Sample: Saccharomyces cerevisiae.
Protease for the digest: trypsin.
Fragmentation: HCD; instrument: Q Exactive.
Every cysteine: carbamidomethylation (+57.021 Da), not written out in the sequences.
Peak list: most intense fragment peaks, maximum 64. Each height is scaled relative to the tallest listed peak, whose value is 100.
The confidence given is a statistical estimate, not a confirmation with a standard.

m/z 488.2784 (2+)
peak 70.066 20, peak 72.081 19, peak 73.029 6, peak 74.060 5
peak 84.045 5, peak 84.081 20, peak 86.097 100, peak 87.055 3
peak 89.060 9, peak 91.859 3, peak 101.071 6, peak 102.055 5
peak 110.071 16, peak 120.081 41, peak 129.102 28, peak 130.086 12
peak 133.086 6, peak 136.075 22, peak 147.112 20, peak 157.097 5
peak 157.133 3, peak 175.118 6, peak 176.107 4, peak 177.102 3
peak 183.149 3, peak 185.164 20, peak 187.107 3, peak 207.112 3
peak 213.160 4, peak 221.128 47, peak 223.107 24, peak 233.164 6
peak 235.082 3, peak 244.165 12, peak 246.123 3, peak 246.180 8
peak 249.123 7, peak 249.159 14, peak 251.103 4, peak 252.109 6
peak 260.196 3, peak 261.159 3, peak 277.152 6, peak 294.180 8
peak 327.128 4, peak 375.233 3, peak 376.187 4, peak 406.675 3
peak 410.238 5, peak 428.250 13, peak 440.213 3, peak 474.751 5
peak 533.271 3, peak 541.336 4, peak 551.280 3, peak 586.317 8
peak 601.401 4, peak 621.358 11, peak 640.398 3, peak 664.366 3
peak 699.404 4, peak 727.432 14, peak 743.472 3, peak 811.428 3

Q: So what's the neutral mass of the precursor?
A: Neutral mass: 974.542 Da; formula: (m/z − 1.00728) × 2.

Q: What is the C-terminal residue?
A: K, that is, lysine.

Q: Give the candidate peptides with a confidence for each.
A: TFSVLPSPK
Confidence: high

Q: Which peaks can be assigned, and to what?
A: 70.066 [imm P], 72.081 [imm V], 74.060 [a1], 84.081 [imm K-NH3], 86.097 [imm L/I], 120.081 [imm F], 129.102 [y1-H2O], 130.086 [y1-NH3], 147.112 [y1], 185.164 [int(VL-CO)], 187.107 [int(SV)], 213.160 [int(VL)], 221.128 [a2], 244.165 [y2], 249.123 [b2], 410.238 [y4-H2O], 428.250 [y4], 541.336 [y5], 640.398 [y6], 727.432 [y7], 811.428 [b8-H2O]

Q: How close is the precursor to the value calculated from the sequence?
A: The error is -1.5 ppm, given a calculated m/z of 488.2791.

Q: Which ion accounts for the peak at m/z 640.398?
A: m/z 640.398 = y6; the last 6 residues (VLPSPK), charge 1+.

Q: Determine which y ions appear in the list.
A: y1, y2, y4, y5, y6 and y7.